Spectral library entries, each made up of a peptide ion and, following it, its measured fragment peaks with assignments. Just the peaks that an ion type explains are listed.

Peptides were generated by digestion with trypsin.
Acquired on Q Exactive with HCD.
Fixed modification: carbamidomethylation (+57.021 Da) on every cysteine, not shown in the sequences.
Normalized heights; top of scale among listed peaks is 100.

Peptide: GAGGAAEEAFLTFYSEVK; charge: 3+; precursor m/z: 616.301
```text
[101.072 22] a2
[102.056 7] imm E
[120.081 100] imm F
[129.066 18] b2
[129.102 7] y1-H2O
[130.087 6] y1-NH3
[136.076 16] imm Y
[147.113 12] y1
[173.092 4] AE-CO internal
[186.088 12] b3
[187.145 4] LT-CO internal
[201.087 12] AE internal
[215.139 4] LT internal
[217.082 5] SE internal
[221.129 16] TF-CO internal
[243.110 5] b4
[246.182 17] y2
[249.124 8] TF internal
[257.125 5] AGGA internal
[259.091 4] EE internal
[283.144 7] FY-CO internal
[286.152 7] a5
[311.139 4] FY internal
[314.146 8] b5
[316.152 4] SEV internal
[330.130 9] AEE internal
[362.135 5] YSE-H2O internal
[375.225 5] y3
[380.146 8] YSE internal
[385.182 5] b6
[401.168 4] AAEE internal
[412.185 5] TFY internal
[462.257 25] y4
[496.215 5] b7-H2O
[514.225 5] b7
[625.325 46] y5
[643.271 11] b8
[696.295 11] b9-H2O
[714.307 18] b9
[772.389 41] y6
[843.363 9] b10-H2O
[861.376 15] b10
[873.436 60] y7
[968.507 7] y8-H2O
[986.521 18] y8
[1115.578 5] y9-H2O
[1133.589 9] y9
[1186.613 5] y10-H2O
[1204.628 4] y10
```
Confidence in the match: confident, 99%

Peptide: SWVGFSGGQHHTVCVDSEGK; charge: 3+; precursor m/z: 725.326
```text
[101.071 48] imm Q
[110.072 8] imm H
[115.050 9] GG internal
[120.081 10] imm F
[129.102 7] y1-H2O
[159.076 23] EG-CO internal
[159.091 4] imm W
[187.071 26] EG internal
[204.134 12] y2
[246.124 57] a2
[274.119 100] b2
[373.187 7] b3
[420.209 13] y4
[535.236 9] y5
[755.836 9] y14^2
[794.330 7] y7
[799.356 24] y15^2
[872.888 9] y16^2
[873.389 11] y16^2 M+1
[892.391 14] y17-H2O^2
[901.403 79] y17^2
[941.917 9] y18-H2O^2
[950.937 48] y18^2
[994.446 10] y9
[1131.504 13] y10
```
Confidence in the match: confident, 99%

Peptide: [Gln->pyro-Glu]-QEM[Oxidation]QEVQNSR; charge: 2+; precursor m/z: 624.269
```text
[101.071 14] imm Q
[104.053 15] imm M
[175.119 15] y1
[213.087 10] a2
[230.114 16] QE-CO internal
[240.098 19] QE-H2O internal
[241.082 11] b2
[258.109 36] QE internal
[262.151 23] y2
[276.101 11] M[Oxidation]Q internal
[277.085 8] EM[Oxidation] internal
[324.120 7] b3-CH4SO
[359.165 7] y3-NH3
[370.108 9] b3-H2O
[376.195 48] y3
[388.118 61] b3
[405.144 27] EM[Oxidation]Q internal
[421.709 10] y7-H2O^2
[452.179 9] b4-CH4SO
[486.246 8] y4-H2O
[487.225 22] y4-NH3
[504.253 99] y4
[516.176 20] b4
[581.222 8] b5-CH4SO
[603.323 100] y5
[628.187 7] b5-NH3
[645.216 24] b5
[714.353 10] y6-H2O
[715.342 7] y6-NH3
[732.364 77] y6
[842.411 7] y7-H2O
[843.396 29] y7-NH3
[860.423 56] y7
```
Confidence in the match: confident, 99%

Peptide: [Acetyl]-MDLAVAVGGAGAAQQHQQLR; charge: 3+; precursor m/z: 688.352
```text
[101.072 6] imm Q
[104.053 7] imm M
[143.118 14] AV-CO internal
[146.064 8] a1
[171.113 16] AV internal
[174.059 20] b1
[175.119 22] y1
[201.124 13] DL-CO internal
[229.117 9] DL internal
[242.150 20] QL internal
[257.124 6] QQ internal
[288.202 8] y2
[289.085 39] b2
[300.155 9] DLA internal
[341.221 6] AVAV internal
[374.175 35] a3
[399.231 6] y3-NH3
[402.170 93] b3
[416.263 10] y3
[473.207 100] b4
[504.771 10] y8^2
[540.293 7] y9^2
[544.322 20] y4
[568.801 21] y10^2
[572.276 40] b5
[604.318 13] y11^2
[632.831 28] y12^2
[643.312 18] b6
[652.828 9] y13-NH3^2
[661.341 87] y13^2
[681.380 26] y5
[702.361 6] y14-NH3^2
[710.875 51] y14^2
[737.883 7] y15-NH3^2
[746.393 61] y15^2
[795.929 37] y16^2
[809.440 22] y6
[831.447 20] y17^2
[937.496 26] y7
[1008.535 25] y8
[1079.574 9] y9
[1136.596 24] y10
[1321.673 22] y13
```
Confidence in the match: confident, 99%

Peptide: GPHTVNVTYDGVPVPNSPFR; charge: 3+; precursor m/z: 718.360
```text
[110.072 3] imm H
[120.081 12] imm F
[136.076 15] imm Y
[169.134 22] VP-CO internal
[175.119 4] y1
[197.129 14] VP internal
[212.104 3] PN internal
[237.124 4] TY-CO internal
[265.118 3] TY internal
[279.099 3] YD internal
[336.120 4] YDG internal
[359.187 16] y6^2
[380.148 2] TYD internal
[457.251 7] y8^2
[476.236 2] b9-H2O^2
[492.257 2] b5
[542.757 3] b10^2
[571.273 4] b11^2
[606.304 3] b6
[620.315 3] y5
[700.340 4] y6-NH3
[705.368 7] b7
[788.401 4] b8-H2O
[806.417 7] b8
[816.440 3] y7
[896.455 3] y8-NH3
[913.491 100] y8
[969.471 2] b9
[1123.515 3] b11-H2O
[1141.529 22] b11
[1212.597 2] a12
[1222.596 2] b12-H2O
[1240.594 13] b12
```
Confidence in the match: fairly confident, 90%